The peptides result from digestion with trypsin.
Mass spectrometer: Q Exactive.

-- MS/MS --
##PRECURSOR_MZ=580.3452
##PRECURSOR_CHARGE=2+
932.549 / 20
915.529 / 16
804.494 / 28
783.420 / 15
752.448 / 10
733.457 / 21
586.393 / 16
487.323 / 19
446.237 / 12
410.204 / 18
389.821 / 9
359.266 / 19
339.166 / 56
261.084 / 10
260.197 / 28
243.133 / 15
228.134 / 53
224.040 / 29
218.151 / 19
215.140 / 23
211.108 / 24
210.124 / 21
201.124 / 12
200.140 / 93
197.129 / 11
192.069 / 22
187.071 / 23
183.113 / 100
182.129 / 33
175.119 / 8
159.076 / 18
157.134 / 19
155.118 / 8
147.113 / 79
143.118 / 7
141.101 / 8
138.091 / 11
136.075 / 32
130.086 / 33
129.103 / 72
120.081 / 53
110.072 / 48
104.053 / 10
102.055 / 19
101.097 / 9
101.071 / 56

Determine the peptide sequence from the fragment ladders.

Taking the precursor at m/z 580.3452 with its charge of 2+, we get a neutral mass of 1158.676 Da.

y ladder, read from the C-terminal end, beginning with water plus a proton (19.018):
y1 147.113: +128.095 = K
y2 260.197: +113.084 = L/I
y3 359.266: +99.069 = V
y4 487.323: +128.057 = Q
y5 586.393: +99.070 = V
y6 733.457: +147.064 = F
y7 804.494: +71.037 = A
y8 932.549: +128.055 = Q
Subtract the last y ion from the whole peptide (MH+): 227.13 = maybe A + R, or L/I + N, or Q + V; order not shown

Reading, N- to C-terminus: (227.13 Da)QAFVQVLK (unresolved stretches are given as masses). L = Leu or Ile.

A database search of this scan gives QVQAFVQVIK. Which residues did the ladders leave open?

227.13: QV, 227.127 by calculation
The whole peptide comes to 1158.676 Da, against 1158.676 measured.

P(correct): 0.99
Peak labels: 147.113: y1 | 260.197: y2 | 359.266: y3 | 487.323: y4 | 586.393: y5 | 733.457: y6 | 804.494: y7 | 932.549: y8 | 228.134: b2 | 129.103: y1-H2O | 130.086: y1-NH3 | 915.529: y8-NH3 | 210.124: b2-H2O | 211.108: b2-NH3 | 339.166: b3-NH3 | 410.204: b4-NH3 | 783.420: b7-H2O | 101.071: a1 | 200.140: a2 | 446.237: int. VQAF | 120.081: Imm-F